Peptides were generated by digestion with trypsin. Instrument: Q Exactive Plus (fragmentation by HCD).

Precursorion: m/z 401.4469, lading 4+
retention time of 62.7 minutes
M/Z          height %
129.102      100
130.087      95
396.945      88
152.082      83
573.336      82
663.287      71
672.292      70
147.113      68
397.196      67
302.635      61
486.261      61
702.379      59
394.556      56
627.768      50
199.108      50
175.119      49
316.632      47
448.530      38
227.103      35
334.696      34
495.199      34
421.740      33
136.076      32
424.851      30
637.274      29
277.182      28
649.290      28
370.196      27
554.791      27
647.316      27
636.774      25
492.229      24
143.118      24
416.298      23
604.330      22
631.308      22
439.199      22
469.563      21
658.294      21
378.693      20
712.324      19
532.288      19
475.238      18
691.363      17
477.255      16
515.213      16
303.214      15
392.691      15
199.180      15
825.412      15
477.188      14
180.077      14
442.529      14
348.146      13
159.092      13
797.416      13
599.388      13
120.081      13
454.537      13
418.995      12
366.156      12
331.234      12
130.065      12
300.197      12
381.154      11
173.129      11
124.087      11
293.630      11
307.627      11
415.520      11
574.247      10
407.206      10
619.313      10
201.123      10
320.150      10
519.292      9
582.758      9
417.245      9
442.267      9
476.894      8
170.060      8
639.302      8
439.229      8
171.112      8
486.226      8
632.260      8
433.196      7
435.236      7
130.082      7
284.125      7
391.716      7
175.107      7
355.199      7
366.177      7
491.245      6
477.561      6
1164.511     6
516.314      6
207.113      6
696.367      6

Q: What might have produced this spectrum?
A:
1. (+42.01)-HWEHEERPEAIK, high, 85%

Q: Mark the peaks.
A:
- 147.113: y1
- 331.234: y3
- 421.740: y7++
- 486.261: y8++
- 554.791: y9++
- 370.196: y9+++
- 619.313: y10++
- 475.238: y11+++
- 180.077: b1
- 366.156: b2
- 495.199: b3
- 632.260: b4
- 316.632: b4++
- 381.154: b5++
- 636.774: b9++
- 424.851: b9+++
- 672.292: b10++
- 448.530: b10+++
- 486.226: b11+++
- 129.102: y1-H2O
- 130.087: y1-NH3
- 442.267: y4-H2O
- 477.255: y8-H2O++
- 348.146: b2-H2O
- 477.188: b3-H2O
- 307.627: b4-H2O++
- 515.213: b7-NH3++
- 627.768: b9-H2O++
- 663.287: b10-H2O++
- 152.082: a1
- 396.945: precursor-H2O++++
- 199.108: internal PE-CO
- 227.103: internal PE
- 159.092: immonium W
- 397.196: precursor-H2O++++ isotope
- 637.274: b9++ isotope

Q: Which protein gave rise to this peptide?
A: Hypoxia up-regulated protein 1 (Grp170, O46067), residues 750 to 761; it is shared, with other genes numbering 1.